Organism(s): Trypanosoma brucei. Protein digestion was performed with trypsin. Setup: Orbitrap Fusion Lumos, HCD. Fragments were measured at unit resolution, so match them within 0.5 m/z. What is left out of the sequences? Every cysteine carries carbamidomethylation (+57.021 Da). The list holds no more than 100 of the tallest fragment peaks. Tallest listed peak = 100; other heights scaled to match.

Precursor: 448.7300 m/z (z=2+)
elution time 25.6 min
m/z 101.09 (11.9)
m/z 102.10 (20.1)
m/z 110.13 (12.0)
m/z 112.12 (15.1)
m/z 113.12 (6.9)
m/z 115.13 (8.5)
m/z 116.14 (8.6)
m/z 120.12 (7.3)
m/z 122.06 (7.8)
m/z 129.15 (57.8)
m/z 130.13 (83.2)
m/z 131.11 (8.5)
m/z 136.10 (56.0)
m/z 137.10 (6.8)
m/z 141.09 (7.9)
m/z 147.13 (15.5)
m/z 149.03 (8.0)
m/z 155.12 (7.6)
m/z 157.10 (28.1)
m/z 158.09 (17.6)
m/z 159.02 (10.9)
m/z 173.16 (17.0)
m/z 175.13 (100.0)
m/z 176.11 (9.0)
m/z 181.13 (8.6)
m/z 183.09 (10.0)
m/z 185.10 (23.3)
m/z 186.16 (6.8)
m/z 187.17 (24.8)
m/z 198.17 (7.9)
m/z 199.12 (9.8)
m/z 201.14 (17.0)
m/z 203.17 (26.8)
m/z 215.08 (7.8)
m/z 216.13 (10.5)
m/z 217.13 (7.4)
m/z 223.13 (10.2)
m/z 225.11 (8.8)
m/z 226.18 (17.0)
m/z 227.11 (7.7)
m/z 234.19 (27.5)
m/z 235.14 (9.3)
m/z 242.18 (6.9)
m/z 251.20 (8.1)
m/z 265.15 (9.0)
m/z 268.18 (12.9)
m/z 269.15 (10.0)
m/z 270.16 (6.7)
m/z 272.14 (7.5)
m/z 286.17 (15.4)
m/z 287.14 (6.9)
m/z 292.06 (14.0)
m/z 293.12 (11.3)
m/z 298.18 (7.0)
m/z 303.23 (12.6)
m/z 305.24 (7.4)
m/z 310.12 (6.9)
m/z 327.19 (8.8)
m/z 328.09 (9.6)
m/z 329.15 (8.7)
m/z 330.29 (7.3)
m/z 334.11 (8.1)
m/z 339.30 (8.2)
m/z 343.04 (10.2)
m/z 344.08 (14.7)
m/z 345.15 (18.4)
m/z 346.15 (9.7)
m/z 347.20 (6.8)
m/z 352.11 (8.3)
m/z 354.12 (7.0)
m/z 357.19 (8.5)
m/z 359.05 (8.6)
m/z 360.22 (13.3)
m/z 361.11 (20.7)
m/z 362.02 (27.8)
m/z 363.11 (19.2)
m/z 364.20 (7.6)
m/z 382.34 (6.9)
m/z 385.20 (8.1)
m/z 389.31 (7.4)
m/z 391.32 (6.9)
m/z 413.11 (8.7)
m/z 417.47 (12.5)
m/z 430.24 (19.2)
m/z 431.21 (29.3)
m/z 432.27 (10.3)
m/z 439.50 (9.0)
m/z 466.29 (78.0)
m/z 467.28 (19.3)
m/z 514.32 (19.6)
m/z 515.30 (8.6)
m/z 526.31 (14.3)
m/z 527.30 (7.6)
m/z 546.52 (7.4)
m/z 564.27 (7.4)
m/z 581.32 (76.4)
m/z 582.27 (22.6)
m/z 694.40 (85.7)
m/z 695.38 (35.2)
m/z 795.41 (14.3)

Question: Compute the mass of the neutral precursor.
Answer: Evaluating 2 × (m/z − 1.00728) gives 895.445 Da.

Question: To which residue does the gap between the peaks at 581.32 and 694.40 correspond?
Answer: Peak-to-peak difference 113.08; matches leucine or isoleucine (L/I), residue mass 113.08.

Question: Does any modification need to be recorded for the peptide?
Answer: The answer is no.

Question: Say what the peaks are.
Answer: y2 +QR = 303.23, y3 +Y = 466.29, y4 +D = 581.32, y5 +L = 694.40, y6 +T = 795.41, b2 +TT = 203.17, b4 +LD = 431.21, y1-18 = 157.10, y2-17 = 286.17, y4-17 = 564.27, b2-18 = 185.10, b3-18 = 298.18, y1 or a2 = 175.13, immonium Y = 136.10, b4 M+1 = 432.27, y3 M+1 = 467.28, y4 M+1 = 582.27, y5 M+1 = 695.38

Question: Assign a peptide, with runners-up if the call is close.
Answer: TTLDYQR
Chance of being right: 99%
Next best: none in contention

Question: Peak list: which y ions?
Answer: y2, y3, y4, y5 and y6.

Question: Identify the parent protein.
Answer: Uncharacterized protein (Tb07.22O10.540, Q57XM5), residues 68 to 74.

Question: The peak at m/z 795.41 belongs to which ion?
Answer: For m/z 795.41, the assignment is y6: the last 6 residues (TLDYQR), charge 1+.

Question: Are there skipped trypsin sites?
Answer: Zero.